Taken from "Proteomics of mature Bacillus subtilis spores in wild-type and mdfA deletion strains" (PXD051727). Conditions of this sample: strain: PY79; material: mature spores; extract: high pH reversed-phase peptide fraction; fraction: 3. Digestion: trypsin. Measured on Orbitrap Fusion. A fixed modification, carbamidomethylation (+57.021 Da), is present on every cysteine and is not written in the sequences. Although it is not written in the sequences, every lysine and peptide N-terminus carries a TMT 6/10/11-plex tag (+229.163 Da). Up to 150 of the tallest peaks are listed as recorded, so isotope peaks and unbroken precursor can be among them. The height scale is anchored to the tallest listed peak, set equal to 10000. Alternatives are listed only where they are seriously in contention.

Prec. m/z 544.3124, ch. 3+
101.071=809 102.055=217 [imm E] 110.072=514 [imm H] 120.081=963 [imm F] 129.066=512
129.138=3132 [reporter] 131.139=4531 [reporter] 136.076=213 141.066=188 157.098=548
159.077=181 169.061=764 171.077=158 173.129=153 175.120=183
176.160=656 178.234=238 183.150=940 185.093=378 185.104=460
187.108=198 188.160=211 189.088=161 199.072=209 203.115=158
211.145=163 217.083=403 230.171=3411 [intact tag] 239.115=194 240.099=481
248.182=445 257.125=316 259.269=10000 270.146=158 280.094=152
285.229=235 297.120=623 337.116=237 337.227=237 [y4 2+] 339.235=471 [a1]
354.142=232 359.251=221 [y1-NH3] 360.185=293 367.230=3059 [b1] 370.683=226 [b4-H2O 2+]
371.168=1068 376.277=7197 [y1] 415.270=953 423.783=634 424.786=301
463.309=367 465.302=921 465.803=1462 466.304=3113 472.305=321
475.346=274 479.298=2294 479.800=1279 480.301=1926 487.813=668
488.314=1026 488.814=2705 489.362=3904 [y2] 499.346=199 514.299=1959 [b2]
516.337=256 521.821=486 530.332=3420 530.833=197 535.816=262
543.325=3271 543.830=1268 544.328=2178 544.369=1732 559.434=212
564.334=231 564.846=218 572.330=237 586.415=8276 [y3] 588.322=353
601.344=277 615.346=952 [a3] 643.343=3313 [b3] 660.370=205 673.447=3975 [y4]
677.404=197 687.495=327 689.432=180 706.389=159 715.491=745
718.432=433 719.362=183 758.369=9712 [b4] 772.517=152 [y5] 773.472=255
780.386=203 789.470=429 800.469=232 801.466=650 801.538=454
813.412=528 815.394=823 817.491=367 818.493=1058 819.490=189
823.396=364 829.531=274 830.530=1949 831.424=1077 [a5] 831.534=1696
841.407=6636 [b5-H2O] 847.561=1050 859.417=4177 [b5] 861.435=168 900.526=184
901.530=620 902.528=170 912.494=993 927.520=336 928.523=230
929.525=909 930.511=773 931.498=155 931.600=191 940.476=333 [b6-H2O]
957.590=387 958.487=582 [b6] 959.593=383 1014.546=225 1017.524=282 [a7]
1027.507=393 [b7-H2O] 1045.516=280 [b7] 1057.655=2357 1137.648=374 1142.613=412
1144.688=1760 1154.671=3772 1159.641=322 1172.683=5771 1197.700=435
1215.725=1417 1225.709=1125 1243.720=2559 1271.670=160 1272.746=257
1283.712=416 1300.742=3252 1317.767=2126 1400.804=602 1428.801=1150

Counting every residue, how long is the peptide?
A total of 10 residues.

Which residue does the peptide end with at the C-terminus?
Lysine [K].

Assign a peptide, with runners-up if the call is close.
HFEDTVSPIK
Chance of being right: 0.99